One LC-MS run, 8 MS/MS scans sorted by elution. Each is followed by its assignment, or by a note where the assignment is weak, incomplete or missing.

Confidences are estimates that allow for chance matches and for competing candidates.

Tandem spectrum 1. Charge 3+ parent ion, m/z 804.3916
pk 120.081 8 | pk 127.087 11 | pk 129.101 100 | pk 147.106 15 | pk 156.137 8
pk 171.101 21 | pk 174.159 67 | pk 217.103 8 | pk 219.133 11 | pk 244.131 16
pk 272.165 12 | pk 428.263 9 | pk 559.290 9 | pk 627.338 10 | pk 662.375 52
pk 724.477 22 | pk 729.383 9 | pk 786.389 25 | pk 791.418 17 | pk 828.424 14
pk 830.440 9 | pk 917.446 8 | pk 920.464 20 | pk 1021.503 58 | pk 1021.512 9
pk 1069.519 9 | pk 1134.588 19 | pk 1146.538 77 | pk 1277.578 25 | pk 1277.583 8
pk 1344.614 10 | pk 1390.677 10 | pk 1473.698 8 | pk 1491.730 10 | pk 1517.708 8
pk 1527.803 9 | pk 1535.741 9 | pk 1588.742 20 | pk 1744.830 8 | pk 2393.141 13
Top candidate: RPSLSTSTSNDMITEEPHGVPR - 90%
Assignments:
b11	1146.538
y9	1021.503
y6	662.375
b12	1277.578
b3²⁺	171.101
y8	920.464
y10	1134.588
y7	791.418
b4-NH3²⁺	219.133
b14	1491.730
b13	1390.677
b8	830.440
y4	428.263
b7	729.383
y10-NH3²⁺	559.290
b14-H2O	1473.698

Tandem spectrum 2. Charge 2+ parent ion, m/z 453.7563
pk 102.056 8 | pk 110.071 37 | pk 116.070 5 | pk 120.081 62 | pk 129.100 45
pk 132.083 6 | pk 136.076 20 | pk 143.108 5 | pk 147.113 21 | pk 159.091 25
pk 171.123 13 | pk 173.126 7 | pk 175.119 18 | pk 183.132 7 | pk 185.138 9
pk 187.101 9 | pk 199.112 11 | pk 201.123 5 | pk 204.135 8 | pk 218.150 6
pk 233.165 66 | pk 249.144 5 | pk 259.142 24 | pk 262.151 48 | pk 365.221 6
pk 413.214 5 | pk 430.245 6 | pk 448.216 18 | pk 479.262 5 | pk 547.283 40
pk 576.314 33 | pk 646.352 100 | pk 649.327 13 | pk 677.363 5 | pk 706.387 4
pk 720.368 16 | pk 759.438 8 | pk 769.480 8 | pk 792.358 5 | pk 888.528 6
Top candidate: FIVVADSR - 98%
Assignments:
y6	646.352
a2	233.165
immonium F	120.081
y2	262.151
y5	547.283
y1	175.119
y4	448.216
y7	759.438

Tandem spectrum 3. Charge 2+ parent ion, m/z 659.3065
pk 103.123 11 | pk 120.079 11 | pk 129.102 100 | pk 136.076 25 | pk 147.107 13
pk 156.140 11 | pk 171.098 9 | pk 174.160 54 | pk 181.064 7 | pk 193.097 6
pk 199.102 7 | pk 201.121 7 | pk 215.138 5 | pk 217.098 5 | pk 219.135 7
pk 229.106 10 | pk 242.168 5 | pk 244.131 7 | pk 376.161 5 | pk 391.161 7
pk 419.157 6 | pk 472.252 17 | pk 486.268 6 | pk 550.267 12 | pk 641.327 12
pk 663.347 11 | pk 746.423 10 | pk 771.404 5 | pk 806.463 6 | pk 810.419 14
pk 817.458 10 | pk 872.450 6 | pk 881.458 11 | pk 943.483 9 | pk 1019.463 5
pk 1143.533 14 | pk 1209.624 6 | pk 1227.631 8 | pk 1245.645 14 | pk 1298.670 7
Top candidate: ESGYAFIANM[Oxidation]AK - 80%
Assignments:
y1-H2O	129.102
immonium Y	136.076
y7	810.419
y5	550.267
immonium F	120.079
y6	663.347
y8	881.458
y7-CH4SO	746.423
y8-CH4SO	817.458
y2-NH3	201.121
b4-H2O	419.157
y5-CH4SO	486.268
Likely interfering peptide: NNFATIADPEAR (2+), giving b3 376.161, y4 472.252, y7 771.404, y8 872.450, y9 943.483

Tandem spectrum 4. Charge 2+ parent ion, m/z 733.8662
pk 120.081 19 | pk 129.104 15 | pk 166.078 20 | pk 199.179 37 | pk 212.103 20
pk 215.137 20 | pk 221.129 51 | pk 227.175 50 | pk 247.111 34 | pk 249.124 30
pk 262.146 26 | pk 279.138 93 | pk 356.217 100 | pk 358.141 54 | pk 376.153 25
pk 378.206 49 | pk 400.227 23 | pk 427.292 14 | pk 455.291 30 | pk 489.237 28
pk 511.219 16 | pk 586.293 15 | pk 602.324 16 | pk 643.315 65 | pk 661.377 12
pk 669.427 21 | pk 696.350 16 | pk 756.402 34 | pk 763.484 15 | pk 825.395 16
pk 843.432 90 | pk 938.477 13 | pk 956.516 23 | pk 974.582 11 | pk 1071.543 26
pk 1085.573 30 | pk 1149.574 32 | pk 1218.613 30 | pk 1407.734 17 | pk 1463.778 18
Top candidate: TFFDISIGGEPAGR - 99%
Assignments:
y9	843.432
y7	643.315
a2	221.129
y8	756.402
y12	1218.613
b2	249.124
y11	1071.543
y10	956.516
y4	400.227
immonium F	120.081
b4	511.219
y6	586.293

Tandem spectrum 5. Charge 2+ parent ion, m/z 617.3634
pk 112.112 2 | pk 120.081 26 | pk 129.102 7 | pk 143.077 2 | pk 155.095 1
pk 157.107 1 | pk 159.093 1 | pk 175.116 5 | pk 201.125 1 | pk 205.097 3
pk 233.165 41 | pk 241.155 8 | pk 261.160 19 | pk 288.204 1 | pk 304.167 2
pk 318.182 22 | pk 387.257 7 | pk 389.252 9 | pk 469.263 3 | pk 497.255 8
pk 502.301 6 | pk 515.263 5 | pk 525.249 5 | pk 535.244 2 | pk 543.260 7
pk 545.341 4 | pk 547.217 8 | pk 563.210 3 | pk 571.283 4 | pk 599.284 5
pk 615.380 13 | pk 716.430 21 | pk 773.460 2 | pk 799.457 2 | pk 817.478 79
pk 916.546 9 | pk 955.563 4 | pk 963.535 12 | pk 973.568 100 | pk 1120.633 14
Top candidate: LFGVTTLDVIR - 90% or LFGVTTLDVLR - 5%
Assignments (first sequence):
y9	973.568
y7	817.478
a2	233.165
immonium F	120.081
b3	318.182
y6	716.430
b2	261.160
y10	1120.633
y5	615.380
y8	916.546
y4	502.301
y1	175.116
y9-H2O	955.563
int. FG	205.097
int. FGV	304.167
int. VT	201.125
y1-H2O	157.107
y2	288.204

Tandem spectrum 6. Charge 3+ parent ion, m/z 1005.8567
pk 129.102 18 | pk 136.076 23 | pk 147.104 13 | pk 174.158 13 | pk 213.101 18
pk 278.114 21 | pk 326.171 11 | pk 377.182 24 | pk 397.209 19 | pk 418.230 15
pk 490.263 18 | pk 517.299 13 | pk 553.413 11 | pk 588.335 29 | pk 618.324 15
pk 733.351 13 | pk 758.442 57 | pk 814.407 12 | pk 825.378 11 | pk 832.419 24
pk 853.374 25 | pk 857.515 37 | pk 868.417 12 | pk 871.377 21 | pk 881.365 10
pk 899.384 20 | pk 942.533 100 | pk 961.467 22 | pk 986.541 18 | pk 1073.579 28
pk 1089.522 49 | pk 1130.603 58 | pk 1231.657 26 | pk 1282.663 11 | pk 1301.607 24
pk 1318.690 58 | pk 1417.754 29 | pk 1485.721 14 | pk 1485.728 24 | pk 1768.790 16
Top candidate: GGYVLQDVEQPDIAIVSTGSEVGIAVEAAK - 99%
Assignments:
y12	1130.603
y14	1318.690
y8	758.442
b10	1089.522
y9	857.515
y15	1417.754
y6	588.335
y11	1073.579
y13	1231.657
b4	377.182
b12	1301.607
b8	832.419
immonium Y	136.076
b9	961.467
b3	278.114
int. PDIA	397.209
y1-H2O	129.102
b5	490.263
y10	986.541
y4	418.230
b6	618.324
b14	1485.721
b7	733.351
y5	517.299
b8-H2O	814.407
int. PDI	326.171

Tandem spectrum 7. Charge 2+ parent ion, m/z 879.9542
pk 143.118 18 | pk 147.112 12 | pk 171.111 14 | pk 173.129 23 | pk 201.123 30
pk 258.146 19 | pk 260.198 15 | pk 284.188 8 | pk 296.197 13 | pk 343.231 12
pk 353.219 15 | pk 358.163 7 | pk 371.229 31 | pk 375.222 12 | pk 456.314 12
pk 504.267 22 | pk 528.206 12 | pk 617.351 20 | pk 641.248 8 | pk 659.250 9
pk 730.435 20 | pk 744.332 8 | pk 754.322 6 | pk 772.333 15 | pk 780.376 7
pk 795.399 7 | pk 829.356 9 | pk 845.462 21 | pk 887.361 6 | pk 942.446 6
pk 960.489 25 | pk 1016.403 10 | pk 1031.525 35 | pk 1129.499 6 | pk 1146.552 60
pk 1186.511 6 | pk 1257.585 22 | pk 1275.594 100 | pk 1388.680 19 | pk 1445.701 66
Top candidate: LSIGIEDADDLLEDIK - 99%
Assignments:
y11	1275.594
y13	1445.701
y10	1146.552
y9	1031.525
b4	371.229
b2	201.123
y8	960.489
a2	173.129
y11-H2O	1257.585
y4	504.267
y7	845.462
y5	617.351
y6	730.435
int. SIG	258.146
y12	1388.680
int. IG-CO	143.118
b4-H2O	353.219
y2	260.198
int. IG	171.111
b3-H2O	296.197
a4	343.231
y3	375.222
y1	147.112
int. IED	358.163

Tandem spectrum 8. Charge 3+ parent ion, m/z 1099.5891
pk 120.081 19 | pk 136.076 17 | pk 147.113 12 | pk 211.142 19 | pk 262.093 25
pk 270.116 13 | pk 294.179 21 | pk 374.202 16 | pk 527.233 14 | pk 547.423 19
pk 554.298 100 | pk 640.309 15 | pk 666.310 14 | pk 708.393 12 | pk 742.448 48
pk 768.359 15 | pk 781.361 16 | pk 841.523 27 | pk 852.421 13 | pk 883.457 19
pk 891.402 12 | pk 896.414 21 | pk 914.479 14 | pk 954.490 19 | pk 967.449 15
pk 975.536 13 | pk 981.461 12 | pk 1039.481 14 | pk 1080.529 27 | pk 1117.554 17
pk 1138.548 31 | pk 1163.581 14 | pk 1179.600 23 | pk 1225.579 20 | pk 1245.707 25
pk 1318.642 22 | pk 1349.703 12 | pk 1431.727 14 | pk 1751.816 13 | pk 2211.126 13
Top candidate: AYEYLGAQPGLPEITLATYFGTVVPNLSAIK - 90%
Assignments:
y7	742.448
y8	841.523
y12	1245.707
b8	896.414
immonium F	120.081
immonium Y	136.076
b7	768.359
b5	640.309
b11	1163.581
y1	147.113

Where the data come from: The digestion used trypsin.